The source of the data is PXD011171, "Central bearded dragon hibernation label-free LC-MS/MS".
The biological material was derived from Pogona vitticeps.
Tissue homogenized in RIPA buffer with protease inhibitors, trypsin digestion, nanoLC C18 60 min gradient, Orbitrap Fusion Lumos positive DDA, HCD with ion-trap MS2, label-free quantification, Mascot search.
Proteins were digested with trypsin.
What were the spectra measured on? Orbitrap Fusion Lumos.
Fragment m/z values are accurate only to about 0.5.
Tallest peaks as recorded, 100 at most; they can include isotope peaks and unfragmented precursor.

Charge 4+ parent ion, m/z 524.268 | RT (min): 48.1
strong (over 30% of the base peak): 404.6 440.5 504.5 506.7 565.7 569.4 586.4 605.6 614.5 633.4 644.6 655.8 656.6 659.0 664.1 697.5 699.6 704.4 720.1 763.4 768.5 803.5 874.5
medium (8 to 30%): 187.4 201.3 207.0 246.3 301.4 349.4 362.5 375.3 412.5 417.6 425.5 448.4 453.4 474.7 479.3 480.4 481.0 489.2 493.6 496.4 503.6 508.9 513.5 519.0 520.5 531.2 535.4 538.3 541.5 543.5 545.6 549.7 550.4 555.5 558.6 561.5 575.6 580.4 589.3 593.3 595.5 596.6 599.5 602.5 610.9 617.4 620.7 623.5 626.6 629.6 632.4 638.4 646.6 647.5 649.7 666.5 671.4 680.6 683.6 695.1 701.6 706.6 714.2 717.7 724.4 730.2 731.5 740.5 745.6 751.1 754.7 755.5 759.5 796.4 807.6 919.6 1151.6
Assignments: y2 at 246.3 | y3 at 375.3 | y4 at 504.5 | y5 at 633.4 | y6 at 704.4 | y7 at 803.5 | y8 at 874.5 | y9++ at 506.7 | y11++ at 614.5 | y12++ at 664.1 | y13++ at 699.6 | y14++ at 763.4 | b4 at 440.5 | b5 at 569.4 | b6 at 697.5 | b6++ at 349.4 | b7 at 768.5 | b11++ at 610.9 | b12++ at 646.6 | b14++ at 731.5 | a7 at 740.5
Sequence: LRGIEQAVESHAVAEEEAR (confidence 99%)
Formula: C87H144N28O32; Matched intensity: 33%; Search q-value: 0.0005; From protein: MICOS complex subunit MIC60 (IMMT, A0A6J0TVT4); Protein positions: 542-560; Protein's organism: Pogona vitticeps; Measured neutral mass: 2093.043 Da; Stretches of unproven order: L1-I4, E9-S10, A18-R19